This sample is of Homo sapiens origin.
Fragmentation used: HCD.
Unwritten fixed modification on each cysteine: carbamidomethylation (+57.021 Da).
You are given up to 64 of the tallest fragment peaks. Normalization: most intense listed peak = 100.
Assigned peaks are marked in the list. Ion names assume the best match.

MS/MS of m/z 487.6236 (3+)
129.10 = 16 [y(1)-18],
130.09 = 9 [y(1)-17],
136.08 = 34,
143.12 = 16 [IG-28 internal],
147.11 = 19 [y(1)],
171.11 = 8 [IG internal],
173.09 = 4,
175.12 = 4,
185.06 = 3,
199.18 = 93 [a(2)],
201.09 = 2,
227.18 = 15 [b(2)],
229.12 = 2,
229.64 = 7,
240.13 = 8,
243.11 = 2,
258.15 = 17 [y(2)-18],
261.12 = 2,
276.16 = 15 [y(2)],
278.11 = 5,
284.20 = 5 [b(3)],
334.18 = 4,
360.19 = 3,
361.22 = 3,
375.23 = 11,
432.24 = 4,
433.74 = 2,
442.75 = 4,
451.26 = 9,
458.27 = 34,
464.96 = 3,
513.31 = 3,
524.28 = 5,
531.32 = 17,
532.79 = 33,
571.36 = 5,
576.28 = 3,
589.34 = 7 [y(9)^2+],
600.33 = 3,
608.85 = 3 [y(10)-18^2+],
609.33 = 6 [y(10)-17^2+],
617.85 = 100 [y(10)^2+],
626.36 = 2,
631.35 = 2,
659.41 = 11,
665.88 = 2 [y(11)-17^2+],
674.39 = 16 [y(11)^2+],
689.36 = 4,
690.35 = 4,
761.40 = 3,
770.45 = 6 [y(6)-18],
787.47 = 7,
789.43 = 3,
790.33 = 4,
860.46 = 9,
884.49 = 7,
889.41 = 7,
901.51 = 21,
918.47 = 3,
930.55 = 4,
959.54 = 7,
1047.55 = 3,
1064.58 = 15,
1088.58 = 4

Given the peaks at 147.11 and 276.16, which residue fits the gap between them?
Gap 129.05: glutamine (Q) with deamidation, residue mass 129.04.

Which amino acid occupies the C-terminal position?
Lysine, symbol K.

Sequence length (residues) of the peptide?
Peptide length = 12 residues.

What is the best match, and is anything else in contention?
LIGEFLEKVRQ(deam)K
How sure: 99%

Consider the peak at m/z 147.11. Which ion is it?
The identity of the m/z 147.11 peak is y(1): the last residue (K), charge 1+.

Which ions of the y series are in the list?
y1, y2, y9, y10 and y11.

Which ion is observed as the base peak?
The ion y(10)^2+ gives the peak at m/z 617.85; it corresponds to the last 10 residues (GEFLEKVRQK), charge 2+.

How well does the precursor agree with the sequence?
The deviation from the calculated m/z of 487.6206 is +6.2 ppm.